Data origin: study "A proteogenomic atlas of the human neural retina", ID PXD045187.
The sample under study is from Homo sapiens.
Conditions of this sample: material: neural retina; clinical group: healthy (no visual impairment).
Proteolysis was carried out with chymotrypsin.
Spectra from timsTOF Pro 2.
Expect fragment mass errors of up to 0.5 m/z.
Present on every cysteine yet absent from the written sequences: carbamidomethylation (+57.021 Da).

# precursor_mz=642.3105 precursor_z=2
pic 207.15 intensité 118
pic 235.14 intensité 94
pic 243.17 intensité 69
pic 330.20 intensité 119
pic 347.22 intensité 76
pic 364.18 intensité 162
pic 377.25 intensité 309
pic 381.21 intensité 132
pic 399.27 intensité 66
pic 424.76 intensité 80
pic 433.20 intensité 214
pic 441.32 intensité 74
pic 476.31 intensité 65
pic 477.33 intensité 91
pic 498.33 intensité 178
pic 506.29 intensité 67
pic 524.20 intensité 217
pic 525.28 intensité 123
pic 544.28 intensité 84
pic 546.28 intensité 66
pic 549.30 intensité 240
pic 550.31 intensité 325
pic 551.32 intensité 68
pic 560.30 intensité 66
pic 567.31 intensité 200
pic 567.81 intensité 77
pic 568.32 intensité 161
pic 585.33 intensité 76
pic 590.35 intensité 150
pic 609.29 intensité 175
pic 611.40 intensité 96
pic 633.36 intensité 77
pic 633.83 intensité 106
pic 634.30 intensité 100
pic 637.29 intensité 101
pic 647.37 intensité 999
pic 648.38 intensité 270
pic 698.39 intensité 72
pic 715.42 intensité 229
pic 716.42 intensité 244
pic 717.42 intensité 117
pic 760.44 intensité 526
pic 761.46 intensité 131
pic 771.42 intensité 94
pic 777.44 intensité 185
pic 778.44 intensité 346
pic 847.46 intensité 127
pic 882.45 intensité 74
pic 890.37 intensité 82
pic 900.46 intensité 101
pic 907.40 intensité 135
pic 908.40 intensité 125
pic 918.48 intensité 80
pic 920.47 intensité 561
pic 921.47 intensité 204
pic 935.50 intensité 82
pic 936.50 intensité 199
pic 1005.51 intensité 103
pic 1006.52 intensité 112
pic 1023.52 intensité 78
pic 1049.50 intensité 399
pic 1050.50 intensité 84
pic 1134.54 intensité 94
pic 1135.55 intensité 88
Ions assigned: 647.37: y6+; 920.47: y8+; 760.44: y7+; 1049.50: y9+; 377.25: y3+; 648.38: y6+ isotope; 524.20: b4+; 921.47: y8+ isotope; 609.29: a5+; 364.18: b3+; 590.35: y5+; 907.40: b8+; 761.46: y7+ isotope; 207.15: a2+; 637.29: b5+; 1134.54: b10+; 235.14: b2+; 1050.50: y9+ isotope; 890.37: b8-NH3+; 567.81: b10++; 633.36: precursor-H2O++; 347.22: b3-NH3+; 506.29: b4-H2O+; 476.31: y4+
Candidate: SFECIGNVKVM [0.99]
Calculated mass: 1282.6050 Da; Error: +1.1 ppm; Matched intensity: 50%; Source protein: Alcohol dehydrogenase class-3 (ADH5, P11766); Residues: 265-275; Observed mass: 1282.606 Da; Termini: one end was not made by the enzyme; Residues the ladder does not order: S1-F2, K9-V10